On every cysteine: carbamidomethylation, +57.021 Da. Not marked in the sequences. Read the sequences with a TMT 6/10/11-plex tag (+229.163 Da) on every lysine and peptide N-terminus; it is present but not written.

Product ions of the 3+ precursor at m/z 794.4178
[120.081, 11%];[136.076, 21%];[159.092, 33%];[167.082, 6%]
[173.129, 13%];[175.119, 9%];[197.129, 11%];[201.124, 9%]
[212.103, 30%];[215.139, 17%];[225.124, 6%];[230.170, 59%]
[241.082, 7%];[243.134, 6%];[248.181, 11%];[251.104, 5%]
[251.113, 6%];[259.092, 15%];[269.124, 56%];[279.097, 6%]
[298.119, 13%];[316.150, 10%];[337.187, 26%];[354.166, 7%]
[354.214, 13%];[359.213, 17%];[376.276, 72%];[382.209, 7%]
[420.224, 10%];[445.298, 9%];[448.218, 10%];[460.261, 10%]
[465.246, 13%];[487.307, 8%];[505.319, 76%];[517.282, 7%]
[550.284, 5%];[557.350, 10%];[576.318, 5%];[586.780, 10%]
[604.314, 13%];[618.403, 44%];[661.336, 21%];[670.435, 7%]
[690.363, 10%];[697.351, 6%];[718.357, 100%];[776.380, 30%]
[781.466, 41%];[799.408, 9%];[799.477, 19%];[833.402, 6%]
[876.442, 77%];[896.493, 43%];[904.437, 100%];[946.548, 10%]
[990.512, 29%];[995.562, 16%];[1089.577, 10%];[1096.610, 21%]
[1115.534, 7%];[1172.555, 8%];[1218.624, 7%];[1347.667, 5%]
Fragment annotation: 376.276: y1 +K, 505.319: y2 +E, 618.403: y3 +L, 781.466: y4 +Y, 896.493: y5 +D, 995.562: y6 +V, 1096.610: y7 +T, 359.213: b1 +E, 460.261: b2 +T, 517.282: b3 +G, 604.314: b4 +S, 661.336: b5 +G, 718.357: b6 +G, 904.437: b7 +W, 1115.534: b9 +PN, 1172.555: b10 +G, 487.307: y2-H2O, 576.318: a4, 690.363: a6, 876.442: a7, 173.129: int. TV-CO, 197.129: int. LT-H2O, 201.124: int. TV, 212.103: int. PN, 215.139: int. LT, 225.124: int. LE-H2O, 243.134: int. LE, 251.104: int. DY-CO, 269.124: int. PNG, 279.097: int. DY, 316.150: int. TVD, 382.209: int. PNGL, 136.076: immonium Y, 159.092: immonium W, 230.170: intact tag
Proposed sequence: ETGSGGWPNGLTVDYLEK
Estimated confidence: very strong, 99%
Lower-ranked matches: none
Mods: only the fixed ones
Chemical formula: C101[13C]8H167N23[15N]2O34
Precursor mass error: -0.0 ppm
Intensity explained: 75%
Bond coverage: 16 of 17
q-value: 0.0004
From protein: Prolow-density lipoprotein receptor-related protein 1 (LRP1, Q07954)
Observed mass: 2380.232 Da

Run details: The material is from Homo sapiens. Proteogenomic study of lung adenocarcinoma in never-smokers lacking EGFR and ALK alterations, integrating genome, transcriptome and TMT-based proteome and phosphoproteome of tumors and adjacent normal tissue. Tumors were classified into proliferation, immune, angiogenesis and metabolism subgroups with distinct outcomes. Each run is one high-pH fraction of a TMT 10-plex set mixing several patients' samples. Conditions of this sample: material: lung tissue; clinical group: never-smoker lung adenocarcinoma without EGFR or ALK alteration; extract: tryptic peptides, high-pH reversed-phase fraction, global proteome; fraction: 11. Proteolysis: trypsin. Instrument: Q Exactive; fragmentation: HCD.